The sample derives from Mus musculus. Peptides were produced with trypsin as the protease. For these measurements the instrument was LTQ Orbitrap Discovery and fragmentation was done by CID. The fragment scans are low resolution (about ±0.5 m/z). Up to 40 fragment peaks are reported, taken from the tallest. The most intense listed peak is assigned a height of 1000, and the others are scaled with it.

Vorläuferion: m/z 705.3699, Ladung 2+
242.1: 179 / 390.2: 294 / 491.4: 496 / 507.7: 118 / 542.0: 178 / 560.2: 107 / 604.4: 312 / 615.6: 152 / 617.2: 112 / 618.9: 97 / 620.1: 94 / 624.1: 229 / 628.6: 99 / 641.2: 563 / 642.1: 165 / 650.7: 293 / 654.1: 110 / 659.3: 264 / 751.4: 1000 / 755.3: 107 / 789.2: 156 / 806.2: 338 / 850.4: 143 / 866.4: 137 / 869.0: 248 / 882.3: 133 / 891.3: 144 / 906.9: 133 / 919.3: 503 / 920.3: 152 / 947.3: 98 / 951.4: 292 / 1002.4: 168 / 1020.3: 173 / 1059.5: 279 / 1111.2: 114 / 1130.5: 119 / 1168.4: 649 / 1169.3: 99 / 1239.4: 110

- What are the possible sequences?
  #1 [Carbamidomethyl]-LAGC[Carbamidomethyl]TVFITGASR | 85%

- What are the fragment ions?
  242.1: b2
390.2: y4
491.4: y5
542.0: b5-H2O
560.2: b5
604.4: y6
641.2: b6-H2O
642.1: b6-H2O+i
659.3: b6
751.4: y7
806.2: b7
850.4: y8
919.3: b8
920.3: b8+i
951.4: y9
1002.4: b9-H2O
1020.3: b9
1059.5: b10-H2O
1130.5: b11-H2O
1168.4: y11
1169.3: y11+i
1239.4: y12

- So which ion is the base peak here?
  The peak at m/z 751.4 comes from y7, that is, the last 7 residues (FITGASR), charge 1+.

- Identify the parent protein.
  Hydroxysteroid dehydrogenase-like protein 2 (Hsdl2, Q2TPA8), residues 8 to 20; the same sequence is also encoded elsewhere (other genes: 1).

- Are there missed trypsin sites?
  None were missed.

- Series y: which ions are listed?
  y4, y5, y6, y7, y8, y9, y11 and y12.